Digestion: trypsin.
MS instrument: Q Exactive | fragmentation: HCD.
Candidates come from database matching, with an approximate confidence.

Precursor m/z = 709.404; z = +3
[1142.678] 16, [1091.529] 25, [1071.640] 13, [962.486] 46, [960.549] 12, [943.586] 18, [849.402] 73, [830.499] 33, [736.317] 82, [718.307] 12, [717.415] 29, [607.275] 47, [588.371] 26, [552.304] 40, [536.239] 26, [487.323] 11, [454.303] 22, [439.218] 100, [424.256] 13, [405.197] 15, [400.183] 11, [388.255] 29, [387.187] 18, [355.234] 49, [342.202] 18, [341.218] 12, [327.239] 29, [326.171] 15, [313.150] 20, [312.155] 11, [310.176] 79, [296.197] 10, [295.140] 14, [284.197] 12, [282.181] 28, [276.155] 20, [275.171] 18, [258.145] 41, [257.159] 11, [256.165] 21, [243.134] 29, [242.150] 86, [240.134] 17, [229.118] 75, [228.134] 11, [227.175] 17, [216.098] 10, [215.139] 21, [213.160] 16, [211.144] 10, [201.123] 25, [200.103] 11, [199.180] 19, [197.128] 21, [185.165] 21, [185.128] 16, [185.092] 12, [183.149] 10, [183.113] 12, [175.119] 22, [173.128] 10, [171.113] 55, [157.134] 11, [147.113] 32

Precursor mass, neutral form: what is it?
(m/z − 1.00728) × 3 = 2125.190 Da.

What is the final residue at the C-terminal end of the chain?
Lysine (K).

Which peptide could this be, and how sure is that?
- VAALVSPSQMAQLLETVLQK, secure

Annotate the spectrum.
147.113 (y1), 171.113 (b2), 242.150 (b3), 256.165 (AAL internal), 257.159 (y2-H2O), 258.145 (y2-NH3), 275.171 (y2), 284.197 (ALV internal), 295.140 (PSQ-H2O internal), 313.150 (PSQ internal), 327.239 (a4), 341.218 (VLQ internal), 355.234 (b4), 388.255 (y3), 400.183 (SPSQ internal), 454.303 (b5), 487.323 (y4), 588.371 (y5), 717.415 (y6), 830.499 (y7), 943.586 (y8), 1071.640 (y9), 1142.678 (y10)

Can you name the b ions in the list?
b2, b3, b4 and b5.

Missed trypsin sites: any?
Missed cleavages: none.

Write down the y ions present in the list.
y1, y2, y3, y4, y5, y6, y7, y8, y9 and y10.